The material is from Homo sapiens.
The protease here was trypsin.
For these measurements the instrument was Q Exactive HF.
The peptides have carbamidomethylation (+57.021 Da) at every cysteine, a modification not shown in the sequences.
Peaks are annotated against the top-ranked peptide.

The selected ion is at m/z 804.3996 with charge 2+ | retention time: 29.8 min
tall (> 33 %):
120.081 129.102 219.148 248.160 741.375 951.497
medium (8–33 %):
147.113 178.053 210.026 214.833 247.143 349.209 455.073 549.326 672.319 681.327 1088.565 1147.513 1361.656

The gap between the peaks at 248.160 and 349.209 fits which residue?
Taking the difference yields 101.049, in agreement with threonine (T), residue mass 101.048.

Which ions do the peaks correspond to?
147.113 y1 +K
248.160 y2 +T
349.209 y3 +T
549.326 y5 +SL
951.497 y9
1088.565 y10 +H
1361.656 y13 +EGS
681.327 y13(2+)
247.143 b2 +FV
129.102 y1-18
672.319 b13-17(2+)
219.148 a2
120.081 immonium F

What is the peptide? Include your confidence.
FVEGSHN(+0.98)STVSLTTK
Match confidence: high